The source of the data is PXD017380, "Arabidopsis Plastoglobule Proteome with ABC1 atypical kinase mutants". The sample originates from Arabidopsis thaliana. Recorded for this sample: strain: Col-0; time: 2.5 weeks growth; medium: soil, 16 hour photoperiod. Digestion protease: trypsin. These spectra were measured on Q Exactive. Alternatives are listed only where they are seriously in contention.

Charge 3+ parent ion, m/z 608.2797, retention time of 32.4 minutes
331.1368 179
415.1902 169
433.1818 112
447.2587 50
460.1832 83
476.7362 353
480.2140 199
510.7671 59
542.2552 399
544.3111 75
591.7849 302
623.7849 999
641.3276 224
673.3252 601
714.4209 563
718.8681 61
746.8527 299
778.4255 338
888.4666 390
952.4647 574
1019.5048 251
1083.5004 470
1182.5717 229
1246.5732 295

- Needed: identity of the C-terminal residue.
  Lysine (K).

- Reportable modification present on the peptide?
  Yes, as follows: propionamide on C8 and oxidation on M13.

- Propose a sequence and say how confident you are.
  DNTFVYMC[+71.0371]GLKGM[+15.9949]EK
How sure: strong

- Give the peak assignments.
  623.7849 is y10(2+), 673.3252 is y11(2+), 952.4647 is y8, 714.4209 is y7-CH4SO, 1083.5004 is y9, 542.2552 is y9(2+), 888.4666 is y8-CH4SO, 476.7362 is y8(2+), 778.4255 is y7, 591.7849 is y10-CH4SO(2+), 746.8527 is y12(2+), 1246.5732 is y10, 1019.5048 is y9-CH4SO, 1182.5717 is y10-CH4SO, 641.3276 is y11-CH4SO(2+), 480.2140 is y4, 460.1832 is b4-H2O, 544.3111 is y5-CH4SO